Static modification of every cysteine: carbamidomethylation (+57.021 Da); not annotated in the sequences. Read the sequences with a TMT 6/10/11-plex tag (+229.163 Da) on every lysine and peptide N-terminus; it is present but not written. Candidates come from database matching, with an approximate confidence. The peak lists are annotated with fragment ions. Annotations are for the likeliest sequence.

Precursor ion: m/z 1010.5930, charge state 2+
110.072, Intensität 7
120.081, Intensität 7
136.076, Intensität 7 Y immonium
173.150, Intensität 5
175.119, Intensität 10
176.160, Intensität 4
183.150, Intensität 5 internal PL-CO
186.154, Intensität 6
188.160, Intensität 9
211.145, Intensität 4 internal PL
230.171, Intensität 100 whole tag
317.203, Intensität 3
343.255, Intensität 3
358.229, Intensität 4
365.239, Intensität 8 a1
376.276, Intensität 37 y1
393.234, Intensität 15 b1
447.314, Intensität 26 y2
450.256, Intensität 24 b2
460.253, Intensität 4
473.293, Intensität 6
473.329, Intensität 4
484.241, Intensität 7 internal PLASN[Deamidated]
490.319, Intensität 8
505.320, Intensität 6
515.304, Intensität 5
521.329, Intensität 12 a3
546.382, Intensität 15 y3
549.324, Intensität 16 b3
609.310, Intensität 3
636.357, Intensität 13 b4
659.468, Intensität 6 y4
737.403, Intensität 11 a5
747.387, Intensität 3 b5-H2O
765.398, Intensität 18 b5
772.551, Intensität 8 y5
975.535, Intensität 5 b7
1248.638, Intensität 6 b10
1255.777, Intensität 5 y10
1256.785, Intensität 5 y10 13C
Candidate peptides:
  YGVSEPLASN[Deamidated]IIVAK [probable, 95%]
Molecular formula: C87[13C]8H156N18[15N]2O27 | Monoisotopic mass: 2019.1658 Da | Precursor error: +2.8 ppm | Taxon: Mus musculus | Order not shown by the fragments: P6-L7, A8-N10

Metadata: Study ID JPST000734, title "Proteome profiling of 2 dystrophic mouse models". Sample organism: Mus musculus. Conditions of this sample: strain: C57BL/6 background; material: tibialis anterior muscle; health: mixed: healthy and Duchenne muscular dystrophy models; time: 16 weeks of age; multiplexed genotypes: wild type, mdx, mdx52 (3 mice each); fraction: IEF fraction 41. The digestion used trypsin. MS2 spectra: HCD, acquired on Q Exactive.